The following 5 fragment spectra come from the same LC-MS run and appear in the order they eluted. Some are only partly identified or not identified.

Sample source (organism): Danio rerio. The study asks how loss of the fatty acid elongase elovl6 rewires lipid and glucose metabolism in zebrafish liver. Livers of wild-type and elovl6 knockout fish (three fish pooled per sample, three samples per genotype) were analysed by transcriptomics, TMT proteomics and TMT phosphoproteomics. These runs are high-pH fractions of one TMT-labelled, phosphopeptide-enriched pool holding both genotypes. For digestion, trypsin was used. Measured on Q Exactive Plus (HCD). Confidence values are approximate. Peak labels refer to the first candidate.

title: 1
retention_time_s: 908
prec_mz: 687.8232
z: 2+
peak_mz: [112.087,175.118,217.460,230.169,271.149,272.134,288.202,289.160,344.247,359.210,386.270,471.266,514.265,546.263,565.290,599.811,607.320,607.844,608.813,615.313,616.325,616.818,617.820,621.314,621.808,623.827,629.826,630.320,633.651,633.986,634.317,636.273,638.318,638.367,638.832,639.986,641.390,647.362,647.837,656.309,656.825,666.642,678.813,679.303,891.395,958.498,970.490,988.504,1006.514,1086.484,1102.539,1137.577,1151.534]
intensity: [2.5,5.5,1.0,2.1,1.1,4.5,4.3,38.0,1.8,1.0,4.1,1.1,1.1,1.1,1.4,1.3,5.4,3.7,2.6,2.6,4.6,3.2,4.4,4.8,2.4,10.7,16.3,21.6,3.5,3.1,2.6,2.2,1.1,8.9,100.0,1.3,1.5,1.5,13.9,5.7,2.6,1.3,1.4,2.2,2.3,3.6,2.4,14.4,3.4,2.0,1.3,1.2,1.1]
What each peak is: 175.118 y1 +R, 289.160 y2 +N, 636.273 y5 +MTD, 386.270 b1 +[+229.1629]-R, 1086.484 b7, 271.149 y2-H2O, 272.134 y2-NH3, 891.395 y8-H3PO4, 641.390 b4-H3PO4, 988.504 b7-H3PO4, 1102.539 b8-H3PO4, 638.832 precursor-H3PO4^2+, 678.813 precursor-H2O^2+, 679.303 precursor-NH3^2+, 112.087 imm R-NH3, 230.169 cleaved tag
Best candidate: [+229.1629]-RVSS[+79.9663]MTDNR
Match confidence: tentative, 55%
Lower-ranked matches: [+229.1629]-RVS[+79.9663]SMTDNR (tentative, 45%)
The fragments leave the site open.
Protein match: Eukaryotic translation initiation factor 4 gamma 1a isoform X1 (eif4g1a, A0A8M3B020)
Organism: Danio rerio
Measured neutral mass: 1373.632 Da

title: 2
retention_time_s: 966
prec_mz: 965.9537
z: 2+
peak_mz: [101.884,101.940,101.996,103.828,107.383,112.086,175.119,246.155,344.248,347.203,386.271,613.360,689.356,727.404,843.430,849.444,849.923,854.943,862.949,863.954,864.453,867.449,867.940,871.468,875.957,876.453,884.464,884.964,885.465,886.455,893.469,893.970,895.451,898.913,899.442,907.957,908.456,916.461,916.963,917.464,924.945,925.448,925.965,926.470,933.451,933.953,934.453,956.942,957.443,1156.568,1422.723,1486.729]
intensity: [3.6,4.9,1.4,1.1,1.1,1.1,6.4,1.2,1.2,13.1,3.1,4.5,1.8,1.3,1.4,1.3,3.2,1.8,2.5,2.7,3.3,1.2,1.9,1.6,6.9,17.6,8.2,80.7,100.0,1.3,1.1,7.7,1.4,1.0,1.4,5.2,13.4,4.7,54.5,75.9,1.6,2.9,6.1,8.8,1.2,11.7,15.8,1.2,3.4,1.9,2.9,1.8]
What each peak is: 175.119 y1 +R, 246.155 y2 +A, 347.203 y3 +T, 689.356 y6 +LND, 386.271 b1 +[+229.1629]-R, 843.430 y8-CH4SO, 1156.568 y11-CH4SO, 613.360 b4-H3PO4, 727.404 b5-H3PO4, 1486.729 b12-H3PO4, 916.963 precursor-H3PO4^2+, 933.953 precursor-CH4SO^2+, 956.942 precursor-H2O^2+, 957.443 precursor-NH3^2+, 112.086 imm R-NH3, 917.464 precursor-H3PO4^2+ isotope, 934.453 precursor-CH4SO^2+ isotope
Best candidate: [+229.1629]-RTGS[+79.9663]NAQAM[+15.9949]LNDTAR
Match confidence: fair, 70%
Lower-ranked matches: [+229.1629]-RT[+79.9663]GSNAQAM[+15.9949]LNDTAR (speculative, 25%)
The fragments leave the site open.
Protein match: Phospholemman isoform X1 (fxyd3, A0AC58HGF2)
Organism: Danio rerio
Measured neutral mass: 1929.893 Da

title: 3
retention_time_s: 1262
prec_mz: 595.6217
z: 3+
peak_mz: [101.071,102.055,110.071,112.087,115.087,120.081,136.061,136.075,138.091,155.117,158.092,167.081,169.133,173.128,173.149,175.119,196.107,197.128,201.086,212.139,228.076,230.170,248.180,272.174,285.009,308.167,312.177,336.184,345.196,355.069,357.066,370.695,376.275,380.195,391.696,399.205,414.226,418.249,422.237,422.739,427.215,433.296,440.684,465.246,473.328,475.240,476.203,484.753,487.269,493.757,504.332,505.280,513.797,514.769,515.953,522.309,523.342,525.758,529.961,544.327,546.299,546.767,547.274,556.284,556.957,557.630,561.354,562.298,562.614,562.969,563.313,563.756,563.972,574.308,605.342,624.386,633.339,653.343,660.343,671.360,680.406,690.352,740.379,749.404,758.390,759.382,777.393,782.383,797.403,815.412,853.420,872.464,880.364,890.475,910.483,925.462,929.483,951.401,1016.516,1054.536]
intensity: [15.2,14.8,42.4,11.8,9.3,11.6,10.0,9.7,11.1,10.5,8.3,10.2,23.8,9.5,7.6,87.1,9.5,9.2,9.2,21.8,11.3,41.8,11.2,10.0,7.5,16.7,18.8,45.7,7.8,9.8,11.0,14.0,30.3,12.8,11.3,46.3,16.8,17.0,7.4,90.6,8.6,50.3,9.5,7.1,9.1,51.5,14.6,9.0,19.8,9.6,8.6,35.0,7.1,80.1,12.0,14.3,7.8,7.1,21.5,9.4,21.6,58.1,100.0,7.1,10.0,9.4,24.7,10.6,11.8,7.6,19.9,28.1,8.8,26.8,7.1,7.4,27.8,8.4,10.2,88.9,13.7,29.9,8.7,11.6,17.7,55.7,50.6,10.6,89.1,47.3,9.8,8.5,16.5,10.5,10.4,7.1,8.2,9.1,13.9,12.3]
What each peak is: 175.119 y1 +R, 312.177 y2 +H, 475.240 y3 +Y, 574.308 y4 +V, 671.360 y5 +P, 336.184 y5^2+, 418.249 b2 +[+229.1629]-ST, 505.280 b3 +S, 633.339 b4 +Q, 777.393 b6 +GS, 890.475 b7 +I, 158.092 y1-NH3, 740.379 y6-H3PO4, 370.695 y6-H3PO4^2+, 797.403 y7-H3PO4, 399.205 y7-H3PO4^2+, 910.483 y8-H3PO4, 1054.536 y10-H3PO4, 487.269 b3-H2O, 759.382 b6-H2O, 872.464 b7-H2O, 929.483 b8-H2O, 1016.516 b9-H3PO4, 605.342 a4, 169.133 int. PV-CO, 197.128 int. PV, 101.071 imm Q, 110.071 imm H, 112.087 imm R-NH3, 136.075 imm Y, 230.170 cleaved tag
Best candidate: [+229.1629]-STSQGSIGS[+79.9663]PVYHR
Match confidence: firm, 98%
Lower-ranked matches: none
PTMs: a TMT 6/10/11-plex tag on the N-terminus and phosphorylation on S9
Protein match: Actin-binding LIM protein 1 isoform X1 (ablim1b, A0AC58GVF0)
Organism: Danio rerio
Measured neutral mass: 1783.843 Da
Order not shown by the fragments: S1-T2, G5-S6, G8-S9

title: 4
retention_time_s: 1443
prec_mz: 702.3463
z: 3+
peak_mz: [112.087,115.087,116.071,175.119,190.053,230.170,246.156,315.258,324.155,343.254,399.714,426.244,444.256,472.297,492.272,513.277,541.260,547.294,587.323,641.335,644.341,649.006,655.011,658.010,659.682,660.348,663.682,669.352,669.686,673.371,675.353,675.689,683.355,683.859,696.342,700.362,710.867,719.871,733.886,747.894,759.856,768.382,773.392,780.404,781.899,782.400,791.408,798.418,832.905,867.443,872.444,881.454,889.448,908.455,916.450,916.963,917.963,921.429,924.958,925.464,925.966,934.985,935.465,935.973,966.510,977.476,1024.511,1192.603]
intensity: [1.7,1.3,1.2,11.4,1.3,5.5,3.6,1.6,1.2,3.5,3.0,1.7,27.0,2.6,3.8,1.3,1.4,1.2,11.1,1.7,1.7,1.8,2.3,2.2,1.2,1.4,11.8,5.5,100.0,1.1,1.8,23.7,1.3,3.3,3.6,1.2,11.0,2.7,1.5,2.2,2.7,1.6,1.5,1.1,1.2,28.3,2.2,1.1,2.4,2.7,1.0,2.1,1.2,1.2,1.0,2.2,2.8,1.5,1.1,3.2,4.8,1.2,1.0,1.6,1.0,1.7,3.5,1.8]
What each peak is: 175.119 y1 +R, 246.156 y2 +A, 444.256 y4 +PT, 541.260 y9^2+, 759.856 y14^2+, 343.254 b1 +[+229.1629]-L, 472.297 b2 +E, 587.323 b3 +D, 644.341 b4 +G, 798.418 b6 +GP, 1024.511 b8 +PE, 683.859 b11^2+ +VSR, 747.894 b12^2+ +Q, 426.244 y4-H2O, 513.277 y5-H3PO4, 641.335 y6-H3PO4, 492.272 y9-H3PO4^2+, 710.867 y14-H3PO4^2+, 768.382 y15-H3PO4^2+, 832.905 y16-H3PO4^2+, 683.355 b5-H2O, 780.404 b6-H2O, 1192.603 b10-H2O, 675.353 b11-NH3^2+, 782.400 b13-H3PO4^2+, 881.454 b15-H3PO4^2+, 921.429 b15-H2O^2+, 916.963 b16-H3PO4^2+, 315.258 a1, 669.686 precursor-H3PO4^3+, 696.342 precursor-H2O^3+, 324.155 int. PPE, 112.087 imm R-NH3, 230.170 cleaved tag
Best candidate: [+229.1629]-LEDGGPPEVSRQS[+79.9663]PTAR
Match confidence: firm, 99%
Lower-ranked matches: none
PTMs: a TMT 6/10/11-plex tag on the N-terminus and phosphorylation on S13
Protein match: Interferon regulatory factor 2-binding protein 1 (irf2bp1, Q1LV17)
Organism: Danio rerio
Measured neutral mass: 2104.017 Da
Order not shown by the fragments: G5-P6, P7-E8, V9-R11, P14-T15

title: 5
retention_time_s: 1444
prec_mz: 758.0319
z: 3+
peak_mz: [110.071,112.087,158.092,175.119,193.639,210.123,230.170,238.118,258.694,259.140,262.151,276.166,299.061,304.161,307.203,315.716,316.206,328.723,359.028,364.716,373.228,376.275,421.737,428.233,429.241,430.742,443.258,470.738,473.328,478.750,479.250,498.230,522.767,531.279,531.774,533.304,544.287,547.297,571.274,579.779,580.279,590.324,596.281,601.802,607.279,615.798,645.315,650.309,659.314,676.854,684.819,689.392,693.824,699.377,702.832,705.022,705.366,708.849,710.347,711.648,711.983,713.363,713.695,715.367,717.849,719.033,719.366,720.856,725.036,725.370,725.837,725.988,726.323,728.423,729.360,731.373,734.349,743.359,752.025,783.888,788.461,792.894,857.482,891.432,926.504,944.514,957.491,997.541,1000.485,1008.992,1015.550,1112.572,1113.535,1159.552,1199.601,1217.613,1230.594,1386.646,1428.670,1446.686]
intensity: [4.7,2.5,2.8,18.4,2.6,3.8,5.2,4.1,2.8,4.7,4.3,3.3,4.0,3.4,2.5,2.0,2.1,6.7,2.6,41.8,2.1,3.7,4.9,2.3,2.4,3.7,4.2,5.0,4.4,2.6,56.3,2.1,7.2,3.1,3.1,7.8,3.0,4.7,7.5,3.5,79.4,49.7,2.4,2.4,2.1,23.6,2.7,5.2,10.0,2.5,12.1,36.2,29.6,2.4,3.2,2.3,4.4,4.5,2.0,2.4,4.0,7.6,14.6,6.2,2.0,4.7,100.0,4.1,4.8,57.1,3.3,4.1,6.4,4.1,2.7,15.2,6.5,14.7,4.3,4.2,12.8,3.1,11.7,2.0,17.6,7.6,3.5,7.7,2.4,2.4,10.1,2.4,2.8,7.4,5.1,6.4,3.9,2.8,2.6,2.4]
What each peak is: 175.119 y1 +R, 276.166 y2 +T, 533.304 y5 +GTV, 590.324 y6 +G, 689.392 y7 +V, 788.461 y8 +V, 1113.535 y11 +ASS[+79.9663], 193.639 b1^2+ +[+229.1629]-R, 307.203 b3^2+ +LN, 728.423 b4 +D, 364.716 b4^2+, 421.737 b5^2+ +N, 957.491 b6 +D, 479.250 b6^2+, 522.767 b7^2+ +S, 1159.552 b8 +D, 580.279 b8^2+, 1230.594 b9 +A, 615.798 b9^2+, 659.314 b10^2+ +S, 158.092 y1-NH3, 259.140 y2-NH3, 857.482 y9-H3PO4, 429.241 y9-H3PO4^2+, 944.514 y10-H3PO4, 1015.550 y11-H3PO4, 1217.613 y13-H3PO4, 1446.686 y15-H3PO4, 470.738 b6-NH3^2+, 571.274 b8-H2O^2+, 607.279 b9-NH3^2+, 650.309 b10-H2O^2+, 1386.646 b11-H3PO4, 693.824 b11-H3PO4^2+, 743.359 b12-H3PO4^2+, 792.894 b13-H3PO4^2+, 725.370 precursor-H3PO4^3+, 752.025 precursor-H2O^3+, 112.087 imm R-NH3, 230.170 cleaved tag
Best candidate: [+229.1629]-RLNDNDSDASS[+79.9663]VVGGTVTR
Match confidence: good, 90%
Lower-ranked matches: [+229.1629]-RLNDNDSDAS[+79.9663]SVVGGTVTR (speculative, 5%)
The fragments leave the site open.
PTMs: a TMT 6/10/11-plex tag on the N-terminus and phosphorylation on S11
Protein match: Lamin A (lmna, B3DKC5)
Organism: Danio rerio
Measured neutral mass: 2271.074 Da
Order not shown by the fragments: L2-N3, G15-V17